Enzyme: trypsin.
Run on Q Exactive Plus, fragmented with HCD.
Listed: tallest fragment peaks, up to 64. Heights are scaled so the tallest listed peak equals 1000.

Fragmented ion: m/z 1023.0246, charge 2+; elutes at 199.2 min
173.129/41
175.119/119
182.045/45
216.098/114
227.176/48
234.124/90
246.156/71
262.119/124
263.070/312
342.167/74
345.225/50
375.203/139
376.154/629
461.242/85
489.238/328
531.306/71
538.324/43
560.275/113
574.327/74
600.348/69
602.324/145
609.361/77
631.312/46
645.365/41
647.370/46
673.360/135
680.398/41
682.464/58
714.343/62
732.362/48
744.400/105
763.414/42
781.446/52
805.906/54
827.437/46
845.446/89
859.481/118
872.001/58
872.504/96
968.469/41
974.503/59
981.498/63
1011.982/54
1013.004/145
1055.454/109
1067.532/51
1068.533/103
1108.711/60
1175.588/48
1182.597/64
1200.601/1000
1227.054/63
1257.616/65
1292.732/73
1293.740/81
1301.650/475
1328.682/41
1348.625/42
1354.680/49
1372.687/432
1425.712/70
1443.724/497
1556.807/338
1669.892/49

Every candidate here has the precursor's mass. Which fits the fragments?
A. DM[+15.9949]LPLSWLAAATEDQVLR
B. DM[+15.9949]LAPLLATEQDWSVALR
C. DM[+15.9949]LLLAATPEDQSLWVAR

C, DM[+15.9949]LLLAATPEDQSLWVAR. Matched b and y ions stand at 4 for A, 5 for B and 19 for C.

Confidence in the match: 0.99
Peak labels:
y1: 175.12
internal-QS: 216.10
internal-LL: 227.18
y2: 246.16
b2: 263.07
y3: 345.23
b3: 376.15
a4: 461.24
b4: 489.24
y4: 531.31
b5-CH4SO: 538.32
a5: 574.33
b5: 602.32
b6-CH4SO: 609.36
a6: 645.37
b6: 673.36
b7-CH4SO: 680.40
b7: 744.40
b8-CH4SO: 781.45
b8-H2O: 827.44
b8: 845.45
y7: 859.48
y8: 974.50
y10-H2O: 1182.60
y10: 1200.60
y11: 1301.65
y12-H2O: 1354.68
y12: 1372.69
y13-H2O: 1425.71
y13: 1443.72
y14: 1556.81
y15: 1669.89